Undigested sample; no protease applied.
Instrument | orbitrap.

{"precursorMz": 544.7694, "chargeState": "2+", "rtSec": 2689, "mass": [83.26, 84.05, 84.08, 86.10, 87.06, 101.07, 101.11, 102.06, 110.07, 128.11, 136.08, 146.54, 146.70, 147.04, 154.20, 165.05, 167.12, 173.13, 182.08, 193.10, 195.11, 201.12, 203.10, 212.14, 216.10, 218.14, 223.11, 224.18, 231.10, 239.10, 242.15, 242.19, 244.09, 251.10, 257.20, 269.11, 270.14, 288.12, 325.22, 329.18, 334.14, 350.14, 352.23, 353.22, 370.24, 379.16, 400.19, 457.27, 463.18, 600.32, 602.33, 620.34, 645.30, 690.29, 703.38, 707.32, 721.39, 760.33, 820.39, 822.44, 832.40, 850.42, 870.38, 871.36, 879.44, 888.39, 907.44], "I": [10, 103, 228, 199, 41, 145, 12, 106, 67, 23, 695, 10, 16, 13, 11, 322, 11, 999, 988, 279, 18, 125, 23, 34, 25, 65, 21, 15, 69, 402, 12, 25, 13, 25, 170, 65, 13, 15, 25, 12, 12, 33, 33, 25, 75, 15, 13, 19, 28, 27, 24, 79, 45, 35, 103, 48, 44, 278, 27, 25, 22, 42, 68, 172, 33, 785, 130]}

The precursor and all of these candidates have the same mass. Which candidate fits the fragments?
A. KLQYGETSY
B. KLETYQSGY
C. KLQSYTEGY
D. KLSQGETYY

Answer: C
Matched ions (b and y): 5 for A, 5 for B, 9 for C and 5 for D.

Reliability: almost certain
Fragment ions:
- 84.05: imm(E-H2O)
- 84.08: imm(K-NH3)
- 86.10: imm(L/I)
- 101.07: imm(Q)
- 101.11: a1
- 102.06: imm(E)
- 136.08: imm(Y)
- 182.08: y1
- 224.18: b2-H2O
- 239.10: y2
- 242.19: b2
- 288.12: int(TEG)
- 329.18: int(LQS)
- 350.14: y3-H2O
- 352.23: b3-H2O
- 353.22: b3-NH3
- 370.24: b3
- 457.27: b4
- 602.33: b5-H2O
- 620.34: b5
- 703.38: b6-H2O
- 721.39: b6
- 822.44: a7
- 850.42: b7
- 907.44: b8